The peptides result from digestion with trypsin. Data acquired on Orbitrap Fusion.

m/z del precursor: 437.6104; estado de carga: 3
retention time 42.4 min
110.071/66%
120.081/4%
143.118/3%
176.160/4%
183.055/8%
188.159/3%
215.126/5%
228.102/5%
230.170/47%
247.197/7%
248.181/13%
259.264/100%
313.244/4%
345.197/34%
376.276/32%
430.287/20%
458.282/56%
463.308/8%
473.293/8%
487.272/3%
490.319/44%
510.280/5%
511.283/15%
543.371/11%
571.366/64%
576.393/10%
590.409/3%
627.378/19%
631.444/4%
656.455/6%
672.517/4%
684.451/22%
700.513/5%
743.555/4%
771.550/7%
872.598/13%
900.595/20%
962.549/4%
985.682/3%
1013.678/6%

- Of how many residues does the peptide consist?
  Length: 7 residues.

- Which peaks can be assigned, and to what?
  376.276,y(1) +K(tmt)
490.319,y(2) +N
627.378,y(3) +H
345.197,b(1) +(tmt)-D
458.282,b(2) +I
571.366,b(3) +L
684.451,b(4) +L
473.293,y(2)-NH3
430.287,a(2)
543.371,a(3)
656.455,a(4)
110.071,imm H
230.170,intact tag

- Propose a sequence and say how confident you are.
  (tmt)-DILLHNK(tmt) - 99%

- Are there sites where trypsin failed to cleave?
  Missed sites: 0.

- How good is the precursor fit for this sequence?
  Calculated m/z: 437.6114; error: -2.3 ppm.